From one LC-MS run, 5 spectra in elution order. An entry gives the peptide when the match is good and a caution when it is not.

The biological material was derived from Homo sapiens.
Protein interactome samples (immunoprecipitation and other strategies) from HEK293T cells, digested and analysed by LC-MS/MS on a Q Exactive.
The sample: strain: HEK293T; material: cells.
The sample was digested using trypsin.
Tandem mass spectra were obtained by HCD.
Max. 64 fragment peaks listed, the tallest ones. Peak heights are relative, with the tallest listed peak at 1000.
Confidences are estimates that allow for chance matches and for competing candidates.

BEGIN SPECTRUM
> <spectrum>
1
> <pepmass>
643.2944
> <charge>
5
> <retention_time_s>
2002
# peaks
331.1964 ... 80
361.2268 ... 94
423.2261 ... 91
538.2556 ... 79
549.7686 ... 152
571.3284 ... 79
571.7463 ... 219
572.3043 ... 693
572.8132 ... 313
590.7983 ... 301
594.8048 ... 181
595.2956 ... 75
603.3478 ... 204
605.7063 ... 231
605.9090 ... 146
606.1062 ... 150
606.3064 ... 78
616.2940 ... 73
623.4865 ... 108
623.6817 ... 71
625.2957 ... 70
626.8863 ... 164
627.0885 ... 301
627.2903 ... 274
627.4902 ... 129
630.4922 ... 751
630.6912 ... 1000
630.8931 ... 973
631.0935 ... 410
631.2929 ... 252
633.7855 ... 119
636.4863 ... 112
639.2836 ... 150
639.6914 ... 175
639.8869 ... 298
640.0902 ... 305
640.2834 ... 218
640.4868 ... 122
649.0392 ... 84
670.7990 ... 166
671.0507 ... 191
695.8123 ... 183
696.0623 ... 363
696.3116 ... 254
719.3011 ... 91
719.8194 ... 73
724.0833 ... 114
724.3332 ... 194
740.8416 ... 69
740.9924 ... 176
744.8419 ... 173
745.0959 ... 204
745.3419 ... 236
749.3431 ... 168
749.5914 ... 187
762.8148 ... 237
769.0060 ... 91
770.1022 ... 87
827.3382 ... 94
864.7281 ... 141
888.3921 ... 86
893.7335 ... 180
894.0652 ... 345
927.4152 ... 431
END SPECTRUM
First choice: M(ox)ATLTSGGEKPNKDLESC(cam)SDDDNQGSKSPK (prob. 0.90)
From protein: G patch domain-containing protein 4 (GPATCH4, Q5T3I0)
Peak labels: 331.20 is y3 | 423.23 is y8²⁺ | 538.26 is y10²⁺ | 603.35 is y6 | 630.49 is p-CH4SO⁵⁺ | 630.69 is p-CH4SO⁵⁺ M+1 | 630.89 is p-CH4SO⁵⁺ M+2 | 631.09 is p-CH4SO⁵⁺ M+3 | 639.28 is y12²⁺ | 639.69 is p-H2O⁵⁺ | 639.89 is p-NH3⁵⁺ | 640.09 is p-NH3⁵⁺ M+1 | 719.30 is y13²⁺ | 740.99 is y20³⁺ | 762.81 is y14²⁺ | 827.34 is y15²⁺ | 864.73 is y24³⁺ | 893.73 is y25³⁺ | 894.07 is y25³⁺ M+1 | 927.42 is y26³⁺

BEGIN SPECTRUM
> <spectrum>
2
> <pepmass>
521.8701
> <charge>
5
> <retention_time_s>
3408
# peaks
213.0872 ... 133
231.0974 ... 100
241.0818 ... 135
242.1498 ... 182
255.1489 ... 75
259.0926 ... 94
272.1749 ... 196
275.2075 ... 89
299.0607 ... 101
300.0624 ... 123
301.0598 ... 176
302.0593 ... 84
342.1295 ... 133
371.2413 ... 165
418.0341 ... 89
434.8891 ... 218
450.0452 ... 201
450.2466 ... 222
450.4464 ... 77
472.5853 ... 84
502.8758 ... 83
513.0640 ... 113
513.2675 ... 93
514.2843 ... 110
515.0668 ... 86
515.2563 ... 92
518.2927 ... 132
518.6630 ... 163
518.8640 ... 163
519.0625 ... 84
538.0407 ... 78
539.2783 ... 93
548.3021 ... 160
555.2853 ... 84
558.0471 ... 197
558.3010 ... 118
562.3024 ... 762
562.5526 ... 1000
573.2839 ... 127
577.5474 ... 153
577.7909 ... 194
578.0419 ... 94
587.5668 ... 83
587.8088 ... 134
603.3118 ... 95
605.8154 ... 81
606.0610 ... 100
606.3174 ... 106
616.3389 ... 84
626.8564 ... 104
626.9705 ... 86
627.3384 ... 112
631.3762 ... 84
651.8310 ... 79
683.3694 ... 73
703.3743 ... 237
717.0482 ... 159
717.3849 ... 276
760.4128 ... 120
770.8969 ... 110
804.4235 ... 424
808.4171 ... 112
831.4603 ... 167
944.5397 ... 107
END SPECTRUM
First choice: EETPGQRPAVTETHQLAELNEKK (prob. 0.90)
From protein: Serine/arginine repetitive matrix protein 2 (SRRM2, Q9UQ35)
Peak labels: 231.10 is a2 | 241.08 is b2-H2O | 259.09 is b2 | 275.21 is y2 | 342.13 is b3-H2O | 450.05 is y20⁵⁺ | 450.25 is y20⁵⁺ M+1 | 450.45 is y20⁵⁺ M+2 | 518.29 is y4 | 631.38 is y5 | 717.05 is y19³⁺ | 717.38 is y19³⁺ M+1 | 760.41 is y6 | 770.90 is y13²⁺ | 831.46 is y7 | 944.54 is y8

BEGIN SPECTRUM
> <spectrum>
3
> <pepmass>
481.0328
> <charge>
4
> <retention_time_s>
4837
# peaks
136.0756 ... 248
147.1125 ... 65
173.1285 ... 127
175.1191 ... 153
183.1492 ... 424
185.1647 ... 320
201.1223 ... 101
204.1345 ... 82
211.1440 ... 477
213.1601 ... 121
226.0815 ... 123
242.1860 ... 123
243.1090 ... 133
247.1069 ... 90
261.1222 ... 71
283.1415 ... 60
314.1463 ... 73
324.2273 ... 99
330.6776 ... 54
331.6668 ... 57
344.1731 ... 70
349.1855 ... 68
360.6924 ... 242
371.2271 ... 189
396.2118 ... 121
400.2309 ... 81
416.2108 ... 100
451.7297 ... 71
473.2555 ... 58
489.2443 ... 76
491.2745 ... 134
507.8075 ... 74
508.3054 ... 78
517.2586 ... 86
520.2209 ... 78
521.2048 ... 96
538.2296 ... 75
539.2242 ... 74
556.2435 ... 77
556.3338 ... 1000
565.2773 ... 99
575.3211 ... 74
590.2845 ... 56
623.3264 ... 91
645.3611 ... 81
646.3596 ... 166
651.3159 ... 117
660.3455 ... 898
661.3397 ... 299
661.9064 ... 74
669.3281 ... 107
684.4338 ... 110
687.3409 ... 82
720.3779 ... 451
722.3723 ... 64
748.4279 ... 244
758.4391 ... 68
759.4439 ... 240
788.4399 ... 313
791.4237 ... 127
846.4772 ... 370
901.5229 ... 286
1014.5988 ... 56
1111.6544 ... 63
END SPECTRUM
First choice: QKNQTPLPLIKPYAGPR (prob. 0.98)
From protein: Transcription initiation factor TFIID subunit 9B (TAF9B, Q9HBM6)
Peak labels: 136.08 is immonium Y | 175.12 is y1 | 324.23 is int(LPL) | 330.68 is y6²⁺ | 349.19 is b6²⁺ | 371.23 is y10³⁺ | 400.23 is y4 | 507.81 is y9²⁺ | 508.31 is y9²⁺ M+1 | 556.33 is y10²⁺ | 660.35 is y6 | 788.44 is y7 | 901.52 is y8 | 1014.60 is y9 | 1111.65 is y10

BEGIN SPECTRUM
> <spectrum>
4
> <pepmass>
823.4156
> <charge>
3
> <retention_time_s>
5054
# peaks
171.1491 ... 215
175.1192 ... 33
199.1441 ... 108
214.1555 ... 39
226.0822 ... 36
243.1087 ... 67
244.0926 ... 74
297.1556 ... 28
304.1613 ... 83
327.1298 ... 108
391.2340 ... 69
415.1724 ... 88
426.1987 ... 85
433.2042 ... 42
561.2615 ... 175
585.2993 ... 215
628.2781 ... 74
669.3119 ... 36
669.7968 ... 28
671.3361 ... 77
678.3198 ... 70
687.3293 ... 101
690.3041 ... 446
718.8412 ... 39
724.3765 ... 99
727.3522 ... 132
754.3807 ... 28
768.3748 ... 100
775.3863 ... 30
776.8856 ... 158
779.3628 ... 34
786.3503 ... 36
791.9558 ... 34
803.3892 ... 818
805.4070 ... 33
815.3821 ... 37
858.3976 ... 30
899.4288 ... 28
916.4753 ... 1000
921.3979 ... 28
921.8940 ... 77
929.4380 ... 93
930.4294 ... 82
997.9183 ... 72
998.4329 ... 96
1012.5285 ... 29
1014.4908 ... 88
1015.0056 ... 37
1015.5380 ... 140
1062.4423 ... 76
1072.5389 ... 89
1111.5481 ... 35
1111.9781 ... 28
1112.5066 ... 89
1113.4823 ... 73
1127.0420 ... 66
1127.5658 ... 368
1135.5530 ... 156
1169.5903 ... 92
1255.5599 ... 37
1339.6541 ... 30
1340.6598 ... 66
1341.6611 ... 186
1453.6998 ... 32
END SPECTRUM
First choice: VVNQGTGKDLDPN(deam)NVIIEQEER (prob. 0.65) / VVNQGTGKDLDPNN(deam)VIIEQEER (prob. 0.30)
From protein: Zinc finger CCHC domain-containing protein 17 (ZCCHC17, Q9NP64)
Peak labels for the leading candidate: 171.15 is a2 | 175.12 is y1 | 199.14 is b2 | 243.11 is int(NQ) | 304.16 is y2 | 327.13 is int(PN(deam)N) | 426.20 is int(PN(deam)NV) | 433.20 is y3 | 561.26 is y4 | 671.34 is y11²⁺ | 690.30 is y5 | 718.84 is b14-NH3²⁺ | 727.35 is b14²⁺ | 768.37 is b15-NH3²⁺ | 776.89 is b15²⁺ | 786.35 is y6-NH3 | 803.39 is y6 | 916.48 is y7 | 1012.53 is b10 | 1014.49 is y18²⁺ | 1015.54 is y8 | 1127.04 is y20-NH3²⁺ | 1127.57 is b11 | 1135.55 is y20²⁺ | 1339.65 is b13 | 1341.66 is y11 | 1453.70 is b14

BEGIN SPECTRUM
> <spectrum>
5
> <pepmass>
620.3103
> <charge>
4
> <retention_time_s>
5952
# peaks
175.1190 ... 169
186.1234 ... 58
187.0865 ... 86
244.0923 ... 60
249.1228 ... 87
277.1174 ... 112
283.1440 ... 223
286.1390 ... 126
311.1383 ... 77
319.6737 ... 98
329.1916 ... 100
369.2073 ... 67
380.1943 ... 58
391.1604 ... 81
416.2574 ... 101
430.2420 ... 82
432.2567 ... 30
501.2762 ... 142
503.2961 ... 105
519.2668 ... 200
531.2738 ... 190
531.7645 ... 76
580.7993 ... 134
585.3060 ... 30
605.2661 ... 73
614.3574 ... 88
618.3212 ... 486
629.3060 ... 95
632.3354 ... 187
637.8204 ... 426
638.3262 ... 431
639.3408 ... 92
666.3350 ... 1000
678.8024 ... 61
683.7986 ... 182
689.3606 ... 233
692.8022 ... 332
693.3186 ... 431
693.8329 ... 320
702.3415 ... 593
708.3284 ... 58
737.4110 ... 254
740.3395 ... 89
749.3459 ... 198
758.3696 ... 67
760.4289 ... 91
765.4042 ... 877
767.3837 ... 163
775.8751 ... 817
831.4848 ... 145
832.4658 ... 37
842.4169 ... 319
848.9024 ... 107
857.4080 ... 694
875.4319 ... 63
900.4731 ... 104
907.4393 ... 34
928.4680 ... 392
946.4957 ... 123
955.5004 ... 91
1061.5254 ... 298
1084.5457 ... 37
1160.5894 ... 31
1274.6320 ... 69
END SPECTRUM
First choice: SRGFAFVYFENVDDAKEAKER (prob. 0.99)
From protein: Transformer-2 protein homolog beta (TRA2B, P62995)
Peak labels: 175.12 is y1 | 244.09 is int(EN) | 249.12 is int(FE-CO) | 277.12 is int(FE) | 283.14 is int(YF-CO) | 311.14 is int(YF) | 391.16 is int(FEN) | 432.26 is y3 | 503.30 is y4 | 519.27 is b5 | 580.80 is y10²⁺ | 629.31 is y11-NH3²⁺ | 632.34 is y5 | 637.82 is y11²⁺ | 638.33 is y11²⁺ M+1 | 666.34 is b6 | 693.83 is y12-NH3²⁺ | 702.34 is y12²⁺ | 737.41 is a7 | 760.43 is y6 | 765.40 is b7 | 775.88 is y13²⁺ | 848.90 is y14-NH3²⁺ | 857.41 is y14²⁺ | 900.47 is a8 | 928.47 is b8 | 946.50 is y8 | 1061.53 is y9 | 1160.59 is y10 | 1274.63 is y11